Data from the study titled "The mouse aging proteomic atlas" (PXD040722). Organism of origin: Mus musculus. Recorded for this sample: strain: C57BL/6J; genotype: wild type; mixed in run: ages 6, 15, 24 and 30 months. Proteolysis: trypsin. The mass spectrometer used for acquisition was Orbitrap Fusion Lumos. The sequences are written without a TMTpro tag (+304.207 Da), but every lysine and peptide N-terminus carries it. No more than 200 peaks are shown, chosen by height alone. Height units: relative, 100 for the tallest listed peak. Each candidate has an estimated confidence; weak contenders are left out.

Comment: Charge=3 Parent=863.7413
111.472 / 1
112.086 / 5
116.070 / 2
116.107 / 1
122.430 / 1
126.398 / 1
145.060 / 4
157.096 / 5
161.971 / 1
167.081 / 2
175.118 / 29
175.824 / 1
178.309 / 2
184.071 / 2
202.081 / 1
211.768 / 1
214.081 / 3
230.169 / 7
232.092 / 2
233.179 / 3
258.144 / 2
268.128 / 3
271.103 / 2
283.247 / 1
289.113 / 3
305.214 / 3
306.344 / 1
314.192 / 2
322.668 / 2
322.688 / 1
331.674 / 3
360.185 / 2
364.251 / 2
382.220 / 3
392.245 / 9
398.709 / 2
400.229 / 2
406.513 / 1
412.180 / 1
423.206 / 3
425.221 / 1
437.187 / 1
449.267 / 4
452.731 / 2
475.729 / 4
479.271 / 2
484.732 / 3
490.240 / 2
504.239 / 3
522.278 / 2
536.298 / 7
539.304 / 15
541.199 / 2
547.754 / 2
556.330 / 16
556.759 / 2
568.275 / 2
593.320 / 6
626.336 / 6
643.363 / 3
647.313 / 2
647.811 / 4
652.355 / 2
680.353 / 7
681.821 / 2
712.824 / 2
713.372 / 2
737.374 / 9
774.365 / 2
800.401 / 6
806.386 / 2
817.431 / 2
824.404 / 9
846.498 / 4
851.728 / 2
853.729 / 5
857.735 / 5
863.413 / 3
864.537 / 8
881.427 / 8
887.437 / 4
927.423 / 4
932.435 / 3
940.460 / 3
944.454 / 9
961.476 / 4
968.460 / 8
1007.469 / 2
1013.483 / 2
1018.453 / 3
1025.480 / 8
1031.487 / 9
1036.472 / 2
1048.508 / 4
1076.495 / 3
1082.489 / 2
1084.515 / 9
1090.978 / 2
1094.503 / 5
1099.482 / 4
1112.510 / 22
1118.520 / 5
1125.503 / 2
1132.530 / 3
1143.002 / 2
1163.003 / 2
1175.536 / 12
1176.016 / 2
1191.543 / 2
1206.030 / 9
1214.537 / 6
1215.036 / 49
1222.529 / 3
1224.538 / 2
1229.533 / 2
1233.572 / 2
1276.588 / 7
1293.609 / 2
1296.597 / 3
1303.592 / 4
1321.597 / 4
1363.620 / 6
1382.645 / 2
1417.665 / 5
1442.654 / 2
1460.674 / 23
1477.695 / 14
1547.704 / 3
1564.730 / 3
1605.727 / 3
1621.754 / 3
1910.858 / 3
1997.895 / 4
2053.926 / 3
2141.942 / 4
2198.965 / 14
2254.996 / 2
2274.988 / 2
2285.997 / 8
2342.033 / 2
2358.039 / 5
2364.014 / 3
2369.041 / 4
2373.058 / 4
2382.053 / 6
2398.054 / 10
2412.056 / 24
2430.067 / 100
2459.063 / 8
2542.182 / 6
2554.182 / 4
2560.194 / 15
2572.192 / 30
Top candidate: SGSGSGSGSGSPSTGSSGSSSSPGARR
Match confidence: secure
Modified residues: only the fixed ones; Chemical formula: C92[13C]7H166N34[15N]2O45; Monoisotopic mass: 2588.1983 Da; Precursor error: +1.4 ppm; Bonds covered: 20 of 26; Species: Mus musculus; Termini: one end was not made by the enzyme; Residues the ladder does not order: P12-S13, T14-G15, P23-R26
Interpreted peaks: 175.12 is y1, 1460.67 is y16-NH3, 1112.51 is b11, 556.33 is y5, 539.30 is y5-NH3, 1477.70 is y16, 1175.54 is y13-NH3, 2398.05 is b26-NH3, 737.37 is b6, 824.40 is b7, 944.45 is y10-NH3, 392.25 is b1, 1084.52 is a11, 1031.49 is y11-NH3, 881.43 is b8, 1025.48 is b10, 968.46 is b9, 680.35 is b5, 536.30 is b3, 1276.59 is y14-NH3, 1363.62 is y15-NH3, 626.34 is y6-NH3, 593.32 is b4, 800.40 is y8-NH3, 1118.52 is y12-NH3, 1094.50 is b11-H2O, 112.09 is immonium R-NH3, 857.74 is precursor-H2O³⁺, 145.06 is int. GS, 1048.51 is y11, 1099.48 is y26²⁺, 961.48 is y10, 449.27 is b2, 887.44 is y9-NH3, 305.21 is whole tag, 2053.93 is y24, 643.36 is y6, 1621.75 is y18, 382.22 is int. PGAR, 1564.73 is y17, 1018.45 is y24-H2O²⁺, 1296.60 is b13, 214.08 is int. SGS-H2O, 289.11 is int. GSGS, 1547.70 is y17-NH3, 940.46 is a9, 1293.61 is y14, 184.07 is int. GSG-H2O, 713.37 is y7-NH3, 232.09 is int. SGS, 568.28 is y12²⁺, 1191.54 is b12-H2O, 1090.98 is y26-NH3²⁺, 817.43 is y8, 681.82 is y15-H2O²⁺, 1007.47 is b10-H2O, 364.25 is a1, 452.73 is y9²⁺, 314.19 is y2-NH3, 647.31 is y14²⁺, 652.36 is a5, 202.08 is int. GSG